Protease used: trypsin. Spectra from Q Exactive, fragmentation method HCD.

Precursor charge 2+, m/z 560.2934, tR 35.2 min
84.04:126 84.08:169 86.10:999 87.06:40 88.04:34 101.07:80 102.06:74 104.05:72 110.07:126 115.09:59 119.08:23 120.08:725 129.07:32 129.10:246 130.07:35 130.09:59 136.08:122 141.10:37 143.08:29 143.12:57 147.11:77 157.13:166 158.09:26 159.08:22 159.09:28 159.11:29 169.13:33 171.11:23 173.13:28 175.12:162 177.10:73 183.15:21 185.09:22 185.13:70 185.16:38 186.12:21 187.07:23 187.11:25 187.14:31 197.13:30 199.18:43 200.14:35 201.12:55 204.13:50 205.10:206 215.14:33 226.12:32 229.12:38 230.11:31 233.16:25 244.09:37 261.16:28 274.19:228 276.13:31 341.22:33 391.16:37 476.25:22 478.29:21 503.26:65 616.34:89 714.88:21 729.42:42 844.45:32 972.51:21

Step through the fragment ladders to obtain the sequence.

The 2+ precursor ion, m/z 560.2934, has neutral mass 1118.572 Da.

y series from the C-terminal end, starting value H2O + H+ (19.018):
y1 175.12: +156.10 = R
y2 274.19: +99.07 = V
y4 503.26: +229.07 = a gap consistent with D + N
y5 616.34: +113.08 = L/I
y6 729.42: +113.08 = L/I
y7 844.45: +115.03 = D
y? 972.51: +128.06 = a gap consistent with Q, or A + G
From the final y ion to the full peptide (MH+): 147.07 = F

With a proton (1.007) as the starting point, the b ladder from the N-terminus reads:
b2 205.10: +204.09 = a gap consistent with F + G
b3 276.13: +71.03 = A
b4 391.16: +115.03 = D

Across the two ladders, b 205.10 to the complement of y 972.51: 57.02 = G

Together the steps give FGADLL[gap 229.07]VR, with each open stretch written as its mass. Mass does not tell L from I, so L stands for either.

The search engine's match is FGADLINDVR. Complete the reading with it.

229.07: ND, 229.070 by calculation
Peptide mass: 1118.572 Da (calculated).

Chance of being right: 0.99
Annotated peaks: y1 175.12 | y2 274.19 | y4 503.26 | y5 616.34 | y6 729.42 | y7 844.45 | y9 972.51 | b2 205.10 | b3 276.13 | b4 391.16 | y1-NH3 158.09 | a2 177.10 | int GA-CO 101.07 | int GA 129.07 | int AD-CO 159.08 | int AD 187.07 | int DL-CO 201.12 | int DL 229.12 | int GAD 244.09 | int LIN 341.22 | Imm-L/I 86.10 | Imm-N 87.06 | Imm-D 88.04 | Imm-F 120.08